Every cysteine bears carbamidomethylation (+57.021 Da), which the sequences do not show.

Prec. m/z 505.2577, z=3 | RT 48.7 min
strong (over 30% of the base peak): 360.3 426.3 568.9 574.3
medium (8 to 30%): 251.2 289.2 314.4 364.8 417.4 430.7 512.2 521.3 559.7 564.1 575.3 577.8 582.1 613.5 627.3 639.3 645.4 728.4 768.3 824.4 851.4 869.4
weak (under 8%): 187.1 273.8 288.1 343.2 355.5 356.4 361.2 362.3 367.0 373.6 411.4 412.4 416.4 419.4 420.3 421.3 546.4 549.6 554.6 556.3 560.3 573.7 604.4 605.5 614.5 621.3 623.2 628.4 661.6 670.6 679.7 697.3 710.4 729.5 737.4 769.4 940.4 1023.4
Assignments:
| m/z | ion |
|---|---|
| 289.2 | y2 +NR |
| 360.3 | y3 +A |
| 574.3 | y5 +TL |
| 645.4 | y6 +A |
| 251.2 | b2 +HL |
| 639.3 | b6 |
| 768.3 | b7 +E |
| 869.4 | b8 +T |
| 940.4 | b9 +A |
| 521.3 | b10 2+ +T |
| 577.8 | b11 2+ +L |
| 613.5 | b12 2+ +A |
| 556.3 | y5-H2O |
| 627.3 | y6-H2O |
| 728.4 | y7-H2O |
| 364.8 | y7-H2O 2+ |
| 621.3 | b6-H2O |
| 851.4 | b8-H2O |
| 426.3 | b8-H2O 2+ |
| 512.2 | b10-H2O 2+ |
| 568.9 | b11-H2O 2+ |
| 361.2 | y3 13C |
| 575.3 | y5 13C |
| 729.5 | y7-H2O 13C |
| 769.4 | b7 13C |
Proposed peptides:
- HLETTGETATLANR - near certain, 99%
Modified residues: none
Elemental formula: C62H104N20O24
Calculated mass: 1512.7532 Da
Matched intensity: 70%
Bond coverage: 8 of 13
Organism: Bdellovibrio bacteriovorus

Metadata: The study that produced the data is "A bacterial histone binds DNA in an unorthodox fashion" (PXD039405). Recorded for this sample: organism: Bdellovibrio bacteriovorus; material: cells; extract: sucrose gradient top fraction (soluble cytosolic proteins); method: LTQ Orbitrap Velos, CID, 120 min stepped gradient. Cleaved with trypsin. Which fragmentation method? CID. MS2 resolution: low (0.5 m/z tolerance).